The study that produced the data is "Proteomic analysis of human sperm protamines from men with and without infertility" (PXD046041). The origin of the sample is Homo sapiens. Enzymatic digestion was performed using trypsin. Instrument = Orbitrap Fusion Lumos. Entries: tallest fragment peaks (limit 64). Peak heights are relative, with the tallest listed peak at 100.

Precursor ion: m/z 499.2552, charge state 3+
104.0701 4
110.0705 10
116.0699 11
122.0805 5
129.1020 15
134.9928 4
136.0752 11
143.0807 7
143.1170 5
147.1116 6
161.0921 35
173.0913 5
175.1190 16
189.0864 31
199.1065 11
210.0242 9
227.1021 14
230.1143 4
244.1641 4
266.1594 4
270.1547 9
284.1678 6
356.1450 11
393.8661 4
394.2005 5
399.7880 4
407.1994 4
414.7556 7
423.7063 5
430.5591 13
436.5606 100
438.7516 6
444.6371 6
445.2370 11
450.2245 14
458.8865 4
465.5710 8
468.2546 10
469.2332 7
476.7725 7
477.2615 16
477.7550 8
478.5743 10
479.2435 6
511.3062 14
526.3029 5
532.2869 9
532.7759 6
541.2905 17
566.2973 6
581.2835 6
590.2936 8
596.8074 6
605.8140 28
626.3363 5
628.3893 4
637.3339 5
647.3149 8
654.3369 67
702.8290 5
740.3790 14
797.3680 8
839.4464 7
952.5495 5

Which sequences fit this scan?
TSPEELVNDHARK (99%)

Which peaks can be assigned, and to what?
110.0705 (immonium H); 129.1020 (y1-H2O); 147.1116 (y1); 161.0921 (a2); 189.0864 (b2); 356.1450 (PEE internal); 436.5606 (y11+++); 465.5710 (y12+++); 468.2546 (y8-NH3++); 476.7725 (y8++); 511.3062 (y4); 532.2869 (y9-H2O++); 532.7759 (y9-NH3++); 541.2905 (y9++); 596.8074 (y10-H2O++); 605.8140 (y10++); 626.3363 (y5); 654.3369 (y11++); 740.3790 (y6); 839.4464 (y7)